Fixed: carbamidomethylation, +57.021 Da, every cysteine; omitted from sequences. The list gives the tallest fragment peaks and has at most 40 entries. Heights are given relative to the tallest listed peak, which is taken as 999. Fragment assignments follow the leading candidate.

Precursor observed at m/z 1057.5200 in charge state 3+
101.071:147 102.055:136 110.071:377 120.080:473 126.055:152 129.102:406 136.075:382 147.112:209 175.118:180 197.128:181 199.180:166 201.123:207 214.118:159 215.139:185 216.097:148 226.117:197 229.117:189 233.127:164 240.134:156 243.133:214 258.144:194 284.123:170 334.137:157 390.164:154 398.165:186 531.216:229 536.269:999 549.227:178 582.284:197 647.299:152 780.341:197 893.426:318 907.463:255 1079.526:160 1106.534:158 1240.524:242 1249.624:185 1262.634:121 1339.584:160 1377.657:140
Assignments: 102.055 = immonium E, 129.102 = y1-H2O, 136.075 = immonium Y, 147.112 = y1, 201.123 = internal DL-CO, 214.118 = internal VN, 215.139 = internal LE-CO, 226.117 = internal GPA, 229.117 = internal DL, 243.133 = internal LE, 258.144 = y2-H2O, 284.123 = internal PAD, 390.164 = internal EPY, 398.165 = b5, 536.269 = y4, 582.284 = b7, 647.299 = y5-H2O, 780.341 = y6, 893.426 = y7, 907.463 = y16-H2O²⁺, 1079.526 = y19-NH3²⁺, 1106.534 = y9, 1240.524 = b13, 1262.634 = y11, 1339.584 = b14, 1377.657 = y12
Proposed peptide: GGPADLAGLEDEDVIIEVN(deam)GVNVLDEPYEK (prob. 0.60) / GGPADLAGLEDEDVIIEVNGVNVLDEPYEK as its M+1 isotope (prob. 0.30)
Measured neutral mass: 3169.538 Da

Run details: Sample: Homo sapiens. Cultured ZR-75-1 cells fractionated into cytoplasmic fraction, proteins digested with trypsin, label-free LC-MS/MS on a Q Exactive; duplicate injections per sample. Conditions of this sample: strain: ZR-75-1; material: cultured breast cancer cells; health: breast carcinoma cell line; method: label-free LC-MS/MS, Q Exactive. Enzyme: trypsin. Frag. method: HCD.